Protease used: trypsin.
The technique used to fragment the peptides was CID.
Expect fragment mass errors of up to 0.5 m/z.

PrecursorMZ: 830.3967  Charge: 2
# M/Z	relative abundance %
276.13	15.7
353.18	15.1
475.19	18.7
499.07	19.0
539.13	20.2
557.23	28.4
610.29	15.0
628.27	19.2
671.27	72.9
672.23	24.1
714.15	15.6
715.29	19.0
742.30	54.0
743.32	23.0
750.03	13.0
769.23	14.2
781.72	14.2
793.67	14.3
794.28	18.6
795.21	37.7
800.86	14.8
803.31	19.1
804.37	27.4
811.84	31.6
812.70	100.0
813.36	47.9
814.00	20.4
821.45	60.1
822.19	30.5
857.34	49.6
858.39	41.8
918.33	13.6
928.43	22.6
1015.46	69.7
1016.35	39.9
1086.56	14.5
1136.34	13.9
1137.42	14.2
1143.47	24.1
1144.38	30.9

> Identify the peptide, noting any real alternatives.
1. QTASEGASADAPVAQEK 0.99

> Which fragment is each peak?
276.13 (y2); 475.19 (y4); 671.27 (y6); 742.30 (y7); 857.34 (y8); 928.43 (y9); 1015.46 (y10); 1143.47 (y12); 803.31 (b9); 918.33 (b10); 499.07 (b5-H2O); 628.27 (b7-NH3); 714.15 (b8-H2O); 715.29 (b8-NH3); 557.23 (y5-NH3 or b6-NH3); 1086.56 (y11 or b12); 821.45 (prec-H2O++); 822.19 (prec-NH3++); 672.23 (y6 M+1); 743.32 (y7 M+1); 1016.35 (y10 M+1)

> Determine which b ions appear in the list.
b9 and b10.

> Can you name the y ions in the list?
y2, y4, y6, y7, y8, y9, y10 and y12.

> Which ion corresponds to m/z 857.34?
m/z: 857.34 | Ion: y8 | Description: the last 8 residues (DAPVAQEK), charge 1+